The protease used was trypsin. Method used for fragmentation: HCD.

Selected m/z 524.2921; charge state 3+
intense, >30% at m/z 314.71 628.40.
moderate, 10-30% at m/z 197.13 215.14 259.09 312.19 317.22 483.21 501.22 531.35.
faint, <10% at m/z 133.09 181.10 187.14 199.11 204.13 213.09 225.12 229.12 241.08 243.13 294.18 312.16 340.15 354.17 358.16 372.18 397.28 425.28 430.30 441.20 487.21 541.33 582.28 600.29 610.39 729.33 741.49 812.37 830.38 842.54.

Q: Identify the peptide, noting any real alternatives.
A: EIEEVETLPTLLGK 0.99

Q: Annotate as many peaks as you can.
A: y6 = 628.40; y6++ = 314.71; internal EE = 259.09; b4-H2O = 483.21; internal TLP = 312.19; y3 = 317.22; y5 = 531.35; a2 = 215.14; b4 = 501.22; y4 = 430.30; b3-H2O = 354.17; internal TLP-H2O = 294.18; y2 = 204.13; b2-H2O = 225.12; b5 = 600.29; y6-H2O = 610.39; b7-H2O = 812.37; internal EEV = 358.16; internal EE-H2O = 241.08; y8 = 842.54; internal LPTL = 425.28; b5-H2O = 582.28; b3 = 372.18; internal EEV-H2O = 340.15; internal EV = 229.12; b6 = 729.33; b7 = 830.38; internal PT-H2O = 181.10; internal PT = 199.11; y7 = 741.49; b2 = 243.13; internal EEVE = 487.21

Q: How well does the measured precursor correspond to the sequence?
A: Computed m/z 524.2907, giving +2.7 ppm error.